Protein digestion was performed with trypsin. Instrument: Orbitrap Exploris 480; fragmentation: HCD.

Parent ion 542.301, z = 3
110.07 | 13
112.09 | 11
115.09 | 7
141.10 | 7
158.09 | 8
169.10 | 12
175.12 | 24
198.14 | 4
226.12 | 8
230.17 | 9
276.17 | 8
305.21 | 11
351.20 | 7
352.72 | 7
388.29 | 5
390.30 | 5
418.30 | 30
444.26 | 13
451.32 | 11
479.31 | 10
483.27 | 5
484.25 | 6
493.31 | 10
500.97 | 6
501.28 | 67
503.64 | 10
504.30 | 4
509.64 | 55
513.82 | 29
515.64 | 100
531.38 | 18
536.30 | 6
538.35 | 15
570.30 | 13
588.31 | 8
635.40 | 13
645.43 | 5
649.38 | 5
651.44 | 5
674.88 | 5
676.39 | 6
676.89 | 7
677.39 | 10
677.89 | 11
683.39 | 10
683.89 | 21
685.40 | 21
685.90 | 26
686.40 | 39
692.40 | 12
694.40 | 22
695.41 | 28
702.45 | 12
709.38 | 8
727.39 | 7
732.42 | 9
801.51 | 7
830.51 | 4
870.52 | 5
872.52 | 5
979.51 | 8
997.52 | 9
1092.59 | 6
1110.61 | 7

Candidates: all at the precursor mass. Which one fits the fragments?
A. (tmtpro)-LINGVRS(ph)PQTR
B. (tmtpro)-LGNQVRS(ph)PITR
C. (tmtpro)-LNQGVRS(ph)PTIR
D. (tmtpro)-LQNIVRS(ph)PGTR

Chosen: A ((tmtpro)-LINGVRS(ph)PQTR). Per candidate, the matched b and y ions number 9 for A, 4 for B, 3 for C and 3 for D.

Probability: 99%
Marked peaks: y_4 = 501.28; precursor-H3PO4(3+) = 509.64; b_1 = 418.30; b_7-H3PO4(2+) = 513.82; y_1 = 175.12; b_2 = 531.38; y_5-H3PO4 = 570.30; b_4 = 702.45; Imm-R-NH3 = 112.09; tag ion = 305.21; b_6(2+) = 479.31; y_2 = 276.17; y_1-NH3 = 158.09; b_5 = 801.51; y_4-NH3 = 484.25; precursor-H2O(3+) = 536.30; y_4-H2O = 483.27; b_3 = 645.43; a_1 = 390.30